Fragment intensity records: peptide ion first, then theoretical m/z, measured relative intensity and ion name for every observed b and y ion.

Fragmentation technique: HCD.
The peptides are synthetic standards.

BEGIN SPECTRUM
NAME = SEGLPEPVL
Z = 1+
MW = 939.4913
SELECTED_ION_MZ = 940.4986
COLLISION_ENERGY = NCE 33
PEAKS
217.082 10 (b2)
231.170 8 (y2)
274.103 43 (b3)
328.223 100 (y3)
387.187 8 (b4)
457.266 3 (y4)
484.240 3 (b5)
554.318 26 (y5)
613.283 5 (b6)
667.403 1 (y6)
END SPECTRUM

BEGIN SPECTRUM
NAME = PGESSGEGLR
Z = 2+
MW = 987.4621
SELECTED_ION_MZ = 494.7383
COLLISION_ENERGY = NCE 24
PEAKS
155.081 34 (b2)
175.119 7 (y1)
284.124 42 (b3)
288.203 1 (y2)
345.224 15 (y3)
371.156 16 (b4)
458.188 6 (b5)
474.267 5 (y4)
531.289 26 (y5)
618.321 34 (y6)
644.252 6 (b7)
705.353 63 (y7)
814.358 4 (b9)
834.395 46 (y8)
891.417 100 (y9)
END SPECTRUM

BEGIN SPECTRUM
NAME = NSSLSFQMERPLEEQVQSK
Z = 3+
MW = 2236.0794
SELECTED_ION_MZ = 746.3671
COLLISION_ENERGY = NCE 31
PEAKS
147.113 22 (y1)
202.082 50 (b2)
234.145 27 (y2)
289.114 9 (b3)
362.203 15 (y3)
402.198 5 (b4)
461.272 8 (y4)
607.330 10 (y10^2)
671.852 9 (y11^2)
718.373 12 (y6)
737.372 40 (y12^2)
801.401 30 (y13^2)
874.935 31 (y14^2)
918.451 100 (y15^2)
974.993 30 (y16^2)
1018.510 50 (y17^2)
1057.552 14 (y9)
1062.026 8 (y18^2)
END SPECTRUM

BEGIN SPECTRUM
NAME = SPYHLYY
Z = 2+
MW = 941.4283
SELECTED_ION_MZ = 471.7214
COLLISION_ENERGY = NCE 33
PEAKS
182.081 100 (y1)
185.092 10 (b2)
345.145 19 (y2)
348.155 3 (b3)
428.205 11 (y6^2)
458.229 4 (y3)
485.214 39 (b4)
595.287 7 (y4)
598.298 37 (b5)
758.351 5 (y5)
761.362 11 (b6)
END SPECTRUM

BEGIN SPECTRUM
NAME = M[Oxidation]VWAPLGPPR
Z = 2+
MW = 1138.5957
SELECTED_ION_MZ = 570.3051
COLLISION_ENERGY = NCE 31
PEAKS
175.119 5 (y1)
247.111 31 (b2)
272.172 6 (y2)
318.695 13 (y6^2)
369.224 5 (y3)
426.246 12 (y4)
433.190 35 (b3)
504.228 15 (b4)
539.330 4 (y5)
636.383 100 (y6)
707.420 55 (y7)
893.499 97 (y8)
992.568 5 (y9)
END SPECTRUM

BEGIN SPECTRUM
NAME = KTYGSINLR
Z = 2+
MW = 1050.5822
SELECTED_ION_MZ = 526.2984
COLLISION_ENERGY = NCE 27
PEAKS
230.150 18 (b2)
659.383 45 (y6)
822.447 100 (y7)
923.495 100 (y8)
END SPECTRUM

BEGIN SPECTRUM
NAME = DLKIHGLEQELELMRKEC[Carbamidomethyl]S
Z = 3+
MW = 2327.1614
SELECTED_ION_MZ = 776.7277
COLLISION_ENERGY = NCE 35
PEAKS
106.050 5 (y1)
229.118 19 (b2)
266.081 31 (y2)
304.182 2 (b5^2)
332.692 3 (b6^2)
357.213 23 (b3)
389.235 2 (b7^2)
395.123 4 (y3)
405.683 5 (y6^2)
453.756 11 (b8^2)
462.225 12 (y7^2)
470.297 55 (b4)
517.785 15 (b9^2)
523.218 14 (y4)
526.747 9 (y8^2)
582.306 31 (b10^2)
583.289 19 (y9^2)
607.356 25 (b5)
638.848 8 (b11^2)
647.810 4 (y10^2)
664.378 9 (b6)
679.319 20 (y5)
711.839 7 (y11^2)
810.360 36 (y6)
832.903 8 (y13^2)
861.413 49 (y14^2)
903.483 3 (b15^2)
906.504 11 (b8)
923.444 43 (y7)
929.943 100 (y15^2)
967.530 2 (b16^2)
986.485 28 (y16^2)
1032.051 2 (b17^2)
1050.532 8 (y17^2)
1052.486 42 (y8)
1163.605 8 (b10)
1165.570 25 (y9)
1294.613 12 (y10)
1422.672 4 (y11)
END SPECTRUM

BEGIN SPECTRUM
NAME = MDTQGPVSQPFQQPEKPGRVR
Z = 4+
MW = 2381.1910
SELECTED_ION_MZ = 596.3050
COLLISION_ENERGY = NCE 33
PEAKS
175.119 4 (y1)
247.075 9 (b2)
292.685 1 (y5^2)
348.122 2 (b3)
356.732 3 (y6^2)
469.780 13 (y8^2)
476.181 2 (b4)
480.269 12 (y12^3)
533.202 7 (b5)
533.809 4 (y9^2)
584.363 3 (y5)
597.839 15 (y10^2)
617.339 1 (y16^3)
630.255 2 (b6)
671.373 14 (y11^2)
719.899 100 (y12^2)
729.324 4 (b7)
783.929 4 (y13^2)
816.356 1 (b8)
827.445 21 (y14^2)
876.979 4 (y15^2)
925.505 4 (y16^2)
938.553 4 (y8)
954.016 6 (y17^2)
END SPECTRUM

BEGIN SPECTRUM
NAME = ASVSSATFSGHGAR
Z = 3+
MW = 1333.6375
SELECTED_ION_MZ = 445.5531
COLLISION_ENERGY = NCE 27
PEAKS
159.076 22 (b2)
175.119 3 (y1)
246.156 1 (y2)
258.145 2 (b3)
292.649 4 (y6^2)
303.178 8 (y3)
345.177 3 (b4)
366.183 10 (y7^2)
416.707 24 (y8^2)
440.236 6 (y4)
452.225 24 (y9^2)
495.741 41 (y10^2)
497.258 18 (y5)
539.257 100 (y11^2)
545.252 1 (b12^2)
584.290 40 (y6)
588.791 20 (y12^2)
632.307 7 (y13^2)
731.358 29 (y7)
832.406 23 (y8)
903.443 9 (y9)
990.475 4 (y10)
1077.507 3 (y11)
END SPECTRUM

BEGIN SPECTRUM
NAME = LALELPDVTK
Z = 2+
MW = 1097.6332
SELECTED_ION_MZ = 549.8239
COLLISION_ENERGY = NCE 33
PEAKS
147.113 6 (y1)
185.128 70 (b2)
248.160 11 (y2)
280.158 2 (y5^2)
298.213 13 (b3)
336.700 3 (y6^2)
347.229 15 (y3)
427.255 14 (b4)
457.763 6 (y8^2)
462.256 5 (y4)
540.339 1 (b5)
559.309 100 (y5)
672.393 69 (y6)
801.435 50 (y7)
914.519 50 (y8)
985.556 24 (y9)
END SPECTRUM

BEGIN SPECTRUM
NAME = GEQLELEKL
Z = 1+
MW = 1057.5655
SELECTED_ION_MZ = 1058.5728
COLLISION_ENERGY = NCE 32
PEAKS
187.071 26 (b2)
260.197 24 (y2)
315.130 100 (b3)
428.214 54 (b4)
502.324 29 (y4)
557.257 76 (b5)
631.366 15 (y5)
670.341 37 (b6)
744.450 23 (y6)
799.383 30 (b7)
END SPECTRUM

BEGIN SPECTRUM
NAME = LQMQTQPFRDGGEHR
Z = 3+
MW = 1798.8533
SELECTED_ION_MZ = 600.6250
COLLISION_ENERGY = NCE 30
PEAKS
175.119 7 (y1)
242.150 25 (b2)
312.178 12 (y2)
373.190 1 (b3)
535.760 17 (y9^2)
555.263 6 (y5)
599.789 4 (y10^2)
650.313 23 (y11^2)
714.342 23 (y12^2)
779.863 100 (y13^2)
843.892 9 (y14^2)
END SPECTRUM